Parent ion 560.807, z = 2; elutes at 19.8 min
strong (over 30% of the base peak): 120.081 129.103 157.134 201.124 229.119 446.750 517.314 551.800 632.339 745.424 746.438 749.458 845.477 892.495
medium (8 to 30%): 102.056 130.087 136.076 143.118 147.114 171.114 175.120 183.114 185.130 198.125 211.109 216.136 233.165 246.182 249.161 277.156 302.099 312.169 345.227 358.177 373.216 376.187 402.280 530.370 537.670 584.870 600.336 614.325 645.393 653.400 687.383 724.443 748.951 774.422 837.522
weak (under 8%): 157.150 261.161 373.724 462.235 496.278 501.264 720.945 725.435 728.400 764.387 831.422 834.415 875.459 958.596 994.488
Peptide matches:
1) EVFLDDRVK | secure, 99%
Elemental formula: C50H81N13O16; Monoisotopic mass: 1119.5924 Da; Share of listed intensity explained: 55%; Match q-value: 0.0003; Source protein: Two-component system response regulator (C3Y92_03255, A0A4P6HGP7); Residues: 123-131; Neutral mass: 1119.599 Da
Identified fragments:
147.114 y1
246.182 y2
517.314 y4
632.339 y5
745.424 y6
373.216 y6^2
892.495 y7
446.750 y7^2
229.119 b2
376.187 b3
129.103 y1-H2O
130.087 y1-NH3
614.325 y5-H2O
728.400 y6-NH3
875.459 y7-NH3
211.109 b2-H2O
358.177 b3-H2O
102.056 a1
201.124 a2
551.800 p-H2O^2
233.165 internal-FL-CO
261.161 internal-FL
120.081 imm F
Another precursor seems to contribute: ALGGSKPLIVTDKGVVK/3 at m/z 561.35, with b2 185.130, y5 530.370, y6 645.393, b8 724.443, b9 837.522, y9 958.596

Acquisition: Recorded for this sample: material: cells; genotype: wild type; treatment: electron donor: methanol; dose: 20 mM; medium: sulfate basal medium with cobalt and vitamin B12; time: mid-exponential phase. Digest: trypsin. Precursors were fragmented using HCD; instrument: Orbitrap Exploris 480.